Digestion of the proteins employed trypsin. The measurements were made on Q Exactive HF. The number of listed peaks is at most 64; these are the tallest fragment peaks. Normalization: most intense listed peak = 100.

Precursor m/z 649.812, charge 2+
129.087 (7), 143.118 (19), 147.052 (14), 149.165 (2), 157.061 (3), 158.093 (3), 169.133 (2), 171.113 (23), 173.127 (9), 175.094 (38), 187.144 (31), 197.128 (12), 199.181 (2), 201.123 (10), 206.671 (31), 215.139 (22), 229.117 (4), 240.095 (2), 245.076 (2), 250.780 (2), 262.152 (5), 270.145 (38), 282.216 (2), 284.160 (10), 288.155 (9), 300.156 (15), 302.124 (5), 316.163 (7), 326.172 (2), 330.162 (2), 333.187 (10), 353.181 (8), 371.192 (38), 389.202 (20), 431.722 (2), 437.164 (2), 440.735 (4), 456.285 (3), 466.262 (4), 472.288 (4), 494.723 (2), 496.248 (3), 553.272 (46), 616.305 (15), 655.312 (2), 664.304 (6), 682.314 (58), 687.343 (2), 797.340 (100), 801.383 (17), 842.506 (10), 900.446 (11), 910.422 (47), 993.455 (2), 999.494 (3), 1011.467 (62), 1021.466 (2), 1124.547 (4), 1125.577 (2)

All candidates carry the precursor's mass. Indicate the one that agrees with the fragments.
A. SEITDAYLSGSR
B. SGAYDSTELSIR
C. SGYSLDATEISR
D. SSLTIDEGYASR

D - SSLTIDEGYASR. The counts of b and y ions that match are 2 for A, 0 for B, 2 for C and 11 for D.

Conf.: strong
Identified fragments: 262.152 y2 +SR | 333.187 y3 +A | 496.248 y4 +Y | 553.272 y5 +G | 682.314 y6 +E | 797.340 y7 +D | 910.422 y8 +I | 1011.467 y9 +T | 1124.547 y10 +L | 288.155 b3 +SSL | 389.202 b4 +T | 158.093 y1-NH3 | 316.163 y3-NH3 | 664.304 y6-H2O | 993.455 y9-H2O | 157.061 b2-H2O | 270.145 b3-H2O | 371.192 b4-H2O | 173.127 int. SL-CO | 187.144 int. LT-CO | 197.128 int. LT-H2O | 201.123 int. SL | 215.139 int. LT | 229.117 int. ID | 245.076 int. DE | 330.162 int. TID